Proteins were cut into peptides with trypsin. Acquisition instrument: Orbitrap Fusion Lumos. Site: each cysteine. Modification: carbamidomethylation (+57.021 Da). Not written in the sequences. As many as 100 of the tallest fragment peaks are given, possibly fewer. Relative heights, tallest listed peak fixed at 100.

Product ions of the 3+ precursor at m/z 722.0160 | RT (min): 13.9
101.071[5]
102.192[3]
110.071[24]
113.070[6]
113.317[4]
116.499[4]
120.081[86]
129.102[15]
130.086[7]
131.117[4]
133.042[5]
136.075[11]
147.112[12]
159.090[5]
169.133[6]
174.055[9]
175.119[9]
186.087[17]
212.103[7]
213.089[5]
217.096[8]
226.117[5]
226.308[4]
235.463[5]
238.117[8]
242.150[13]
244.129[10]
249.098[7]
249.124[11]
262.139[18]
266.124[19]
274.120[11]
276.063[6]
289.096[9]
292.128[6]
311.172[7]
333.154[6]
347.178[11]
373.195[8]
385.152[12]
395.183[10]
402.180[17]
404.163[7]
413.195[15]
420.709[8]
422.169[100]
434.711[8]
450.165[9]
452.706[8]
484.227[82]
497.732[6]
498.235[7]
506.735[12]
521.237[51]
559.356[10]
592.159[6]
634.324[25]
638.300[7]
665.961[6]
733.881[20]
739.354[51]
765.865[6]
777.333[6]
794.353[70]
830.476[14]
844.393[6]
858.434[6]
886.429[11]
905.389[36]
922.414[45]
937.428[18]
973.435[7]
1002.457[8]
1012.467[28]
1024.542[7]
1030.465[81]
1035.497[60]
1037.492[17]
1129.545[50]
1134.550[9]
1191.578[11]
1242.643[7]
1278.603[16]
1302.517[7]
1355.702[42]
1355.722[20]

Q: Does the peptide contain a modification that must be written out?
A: No.

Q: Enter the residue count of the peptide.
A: 19 residues in total.

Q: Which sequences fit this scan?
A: HQFAPGTFSGVLQCLVCDK
Match confidence: 99%

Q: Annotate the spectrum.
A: 101.071 imm(Q), 110.071 imm(H), 120.081 imm(F), 129.102 y1-18, 130.086 y1-17, 133.042 imm(C(cam)), 147.112 y1, 226.117 APG internal, 242.150 LQ internal, 244.129 y2-18, 249.098 b2-17, 249.124 TF internal, 262.139 y2, 266.124 b2, 274.120 CL internal, 276.063 CD internal, 289.096 QC internal, 292.128 FSG internal, 395.183 b3-18, 402.180 LQC internal, 404.163 y3-18, 413.195 b3, 422.169 y3, 434.711 b8-18^2, 452.706 y7-18^2, 484.227 b4, 506.735 b10-18^2, 521.237 y4, 634.324 y5, 638.300 b6, 739.354 b7, 765.865 b14^2, 777.333 y6-17, 794.353 y6, 886.429 b8, 905.389 y7-17, 922.414 y7, 973.435 b9, 1012.467 b10-18, 1030.465 b10, 1035.497 y8, 1129.545 b11, 1134.550 y9, 1191.578 y10, 1242.643 b12, 1278.603 y11